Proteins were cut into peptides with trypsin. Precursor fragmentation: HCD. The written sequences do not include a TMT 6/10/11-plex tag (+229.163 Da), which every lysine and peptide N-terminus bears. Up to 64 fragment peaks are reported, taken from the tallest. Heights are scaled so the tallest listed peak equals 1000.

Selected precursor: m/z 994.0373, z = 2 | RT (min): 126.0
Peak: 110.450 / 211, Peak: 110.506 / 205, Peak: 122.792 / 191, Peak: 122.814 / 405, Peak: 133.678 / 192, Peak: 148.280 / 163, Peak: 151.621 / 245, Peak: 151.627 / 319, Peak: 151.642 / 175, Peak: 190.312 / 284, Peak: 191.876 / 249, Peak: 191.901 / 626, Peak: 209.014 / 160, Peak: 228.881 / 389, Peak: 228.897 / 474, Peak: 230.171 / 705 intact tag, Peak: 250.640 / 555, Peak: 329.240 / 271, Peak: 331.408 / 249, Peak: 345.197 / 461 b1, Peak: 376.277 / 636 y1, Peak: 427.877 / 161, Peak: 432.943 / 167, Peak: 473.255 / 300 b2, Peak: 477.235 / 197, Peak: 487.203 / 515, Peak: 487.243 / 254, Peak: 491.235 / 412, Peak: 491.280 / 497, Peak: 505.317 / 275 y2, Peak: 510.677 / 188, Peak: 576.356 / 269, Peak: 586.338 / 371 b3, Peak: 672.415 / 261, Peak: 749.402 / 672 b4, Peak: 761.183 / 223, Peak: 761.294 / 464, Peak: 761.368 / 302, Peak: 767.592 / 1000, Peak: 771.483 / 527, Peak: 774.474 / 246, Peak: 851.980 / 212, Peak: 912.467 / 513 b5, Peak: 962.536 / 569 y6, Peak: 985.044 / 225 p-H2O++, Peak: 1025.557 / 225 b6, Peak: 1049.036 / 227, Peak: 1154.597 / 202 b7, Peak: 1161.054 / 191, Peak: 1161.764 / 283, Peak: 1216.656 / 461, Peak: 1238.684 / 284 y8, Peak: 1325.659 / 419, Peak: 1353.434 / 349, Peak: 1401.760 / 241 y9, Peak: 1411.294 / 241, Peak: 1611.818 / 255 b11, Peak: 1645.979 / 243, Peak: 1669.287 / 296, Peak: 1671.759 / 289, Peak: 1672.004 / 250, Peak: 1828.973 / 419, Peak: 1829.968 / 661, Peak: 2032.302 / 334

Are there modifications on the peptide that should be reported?
No.

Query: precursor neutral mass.
1986.060 Da, found by subtracting 1.00728 from the m/z and multiplying the difference by 2.

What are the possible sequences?
DQLYYIEQTVEK
Confidence: 0.90

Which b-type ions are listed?
b1, b2, b3, b4, b5, b6, b7 and b11.